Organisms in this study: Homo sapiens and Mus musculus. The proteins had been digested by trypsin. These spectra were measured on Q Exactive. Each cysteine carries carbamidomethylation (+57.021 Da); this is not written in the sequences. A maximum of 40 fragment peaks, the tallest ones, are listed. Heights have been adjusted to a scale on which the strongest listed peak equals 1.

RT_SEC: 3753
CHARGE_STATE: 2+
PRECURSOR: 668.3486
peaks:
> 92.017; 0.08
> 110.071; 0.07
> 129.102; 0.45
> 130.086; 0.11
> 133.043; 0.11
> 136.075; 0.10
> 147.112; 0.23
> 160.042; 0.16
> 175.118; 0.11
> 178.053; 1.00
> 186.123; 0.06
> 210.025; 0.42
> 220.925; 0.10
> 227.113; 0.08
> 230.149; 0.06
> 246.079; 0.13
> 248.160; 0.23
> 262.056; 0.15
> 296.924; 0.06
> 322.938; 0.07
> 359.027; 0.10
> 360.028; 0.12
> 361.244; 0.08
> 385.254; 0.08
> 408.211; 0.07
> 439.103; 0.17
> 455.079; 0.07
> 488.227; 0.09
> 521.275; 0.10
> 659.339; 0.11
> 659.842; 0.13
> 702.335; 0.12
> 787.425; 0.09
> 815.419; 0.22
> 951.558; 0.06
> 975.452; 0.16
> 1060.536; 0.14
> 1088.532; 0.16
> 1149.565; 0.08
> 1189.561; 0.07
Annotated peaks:
| m/z | ion |
|---|---|
| 147.112 | y1 +K |
| 248.160 | y2 +T |
| 361.244 | y3 +L |
| 521.275 | y4 +C |
| 702.335 | b6 |
| 815.419 | b7 +I |
| 408.211 | b7++ |
| 975.452 | b8 +C |
| 488.227 | b8++ |
| 1088.532 | b9 +L |
| 129.102 | y1-H2O |
| 130.086 | y1-NH3 |
| 230.149 | y2-H2O |
| 227.113 | b2-NH3 |
| 787.425 | a7 |
| 1060.536 | a9 |
| 659.339 | precursor-H2O++ |
| 133.043 | imm C(cam) |
| 659.842 | precursor-H2O++ 13C |
Rank 1: SRLGCQICLTK 99%
Mods: only the fixed ones
Calculated monoisotopic mass: 1334.6799 Da
Share of listed intensity explained: 46%
Backbone bonds with an ion: 5 of 10
Species: Homo sapiens
Stretches of unproven order: S1-Q6